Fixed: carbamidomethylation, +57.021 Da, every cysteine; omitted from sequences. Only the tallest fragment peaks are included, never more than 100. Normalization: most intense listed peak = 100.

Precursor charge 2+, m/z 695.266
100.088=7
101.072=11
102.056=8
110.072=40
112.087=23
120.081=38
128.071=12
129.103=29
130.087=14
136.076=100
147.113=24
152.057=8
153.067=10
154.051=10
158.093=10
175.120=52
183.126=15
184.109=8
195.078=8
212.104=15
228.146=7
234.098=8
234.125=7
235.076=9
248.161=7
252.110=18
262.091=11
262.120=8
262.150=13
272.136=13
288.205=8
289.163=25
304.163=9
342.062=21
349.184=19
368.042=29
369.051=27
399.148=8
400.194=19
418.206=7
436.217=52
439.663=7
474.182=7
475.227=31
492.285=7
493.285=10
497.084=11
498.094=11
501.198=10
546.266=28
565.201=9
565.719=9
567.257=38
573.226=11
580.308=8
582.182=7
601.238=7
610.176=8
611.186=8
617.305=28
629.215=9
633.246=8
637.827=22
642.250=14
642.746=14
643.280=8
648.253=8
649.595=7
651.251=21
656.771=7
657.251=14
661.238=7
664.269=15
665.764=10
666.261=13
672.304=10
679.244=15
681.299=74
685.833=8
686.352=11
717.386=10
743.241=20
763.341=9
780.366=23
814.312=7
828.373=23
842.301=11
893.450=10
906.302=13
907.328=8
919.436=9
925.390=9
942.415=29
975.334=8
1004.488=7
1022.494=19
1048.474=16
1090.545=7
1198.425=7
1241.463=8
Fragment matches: y1 175.120, y2 289.163, y3 418.206, y4 475.227, y5 546.266, y6 617.305, y7 780.366, y8 893.450, y9 1022.494, b3 368.042, b4 497.084, b5 610.176, y1-NH3 158.093, y2-NH3 272.136, y3-H2O 400.194, y7-NH3 763.341, y9-H2O 1004.488, imm Q 101.072, imm E 102.056, imm R-NH3 112.087, imm Y 136.076
First choice: DAQELYAAGENR + an iron(III) ion in place of three protons (+52.911 Da) (site open)
Posterior probability: 0.90
Other contenders: none close
From protein: Annexin A11 (ANXA11, P50995)
Protein positions: 360-371
Taxon: Homo sapiens
Observed mass: 1388.517 Da

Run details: Sampled organism(s): Homo sapiens. Sample details: time: 7 h; method: label-free. For digestion, trypsin was used. Note that fragmentation was by HCD.